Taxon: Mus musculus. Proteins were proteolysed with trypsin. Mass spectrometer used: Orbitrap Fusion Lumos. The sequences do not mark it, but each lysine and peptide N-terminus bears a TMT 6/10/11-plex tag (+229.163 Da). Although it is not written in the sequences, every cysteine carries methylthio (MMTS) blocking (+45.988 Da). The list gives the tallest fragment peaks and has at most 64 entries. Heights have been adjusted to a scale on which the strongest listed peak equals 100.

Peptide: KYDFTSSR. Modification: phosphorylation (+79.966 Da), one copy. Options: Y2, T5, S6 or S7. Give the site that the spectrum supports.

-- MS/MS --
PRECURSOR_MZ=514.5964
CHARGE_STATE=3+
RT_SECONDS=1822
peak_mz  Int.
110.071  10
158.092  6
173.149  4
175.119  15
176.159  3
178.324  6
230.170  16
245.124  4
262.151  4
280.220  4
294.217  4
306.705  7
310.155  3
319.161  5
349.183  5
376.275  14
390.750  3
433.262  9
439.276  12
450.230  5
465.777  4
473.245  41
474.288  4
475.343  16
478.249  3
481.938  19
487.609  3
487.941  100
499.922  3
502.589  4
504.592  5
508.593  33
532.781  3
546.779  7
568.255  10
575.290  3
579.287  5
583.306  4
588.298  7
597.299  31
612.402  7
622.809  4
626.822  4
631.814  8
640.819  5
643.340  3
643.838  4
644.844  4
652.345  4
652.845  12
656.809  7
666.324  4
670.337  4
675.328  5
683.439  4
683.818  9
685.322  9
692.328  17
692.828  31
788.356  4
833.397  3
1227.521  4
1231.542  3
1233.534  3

The ion evidence from y4 at 450.230, b3^2 at 473.245 and b4^2 at 546.779 matches a modified Y2 and not a modification on T5. b3^2 at 473.245, b4^2 at 546.779 and y5 at 597.299: consistent with Y2, not with S6. Y2, not S7, is consistent with b3^2 at 473.245, b4^2 at 546.779 and y5 at 597.299. Result: site Y2, KY(+79.97)DFTSSR.

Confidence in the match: 0.99
Marked peaks:
* 158.092 = y1-NH3
* 175.119 = y1
* 230.170 = tag ion
* 245.124 = y2-NH3
* 262.151 = y2
* 294.217 = b1^2
* 349.183 = y3
* 450.230 = y4
* 473.245 = b3^2
* 481.938 = precursor-H3PO4^3
* 508.593 = precursor-H2O^3
* 546.779 = b4^2
* 579.287 = y5-H2O
* 588.298 = b5-H2O^2
* 597.299 = y5
* 631.814 = b6-H2O^2
* 640.819 = b6^2
* 675.328 = b7-H2O^2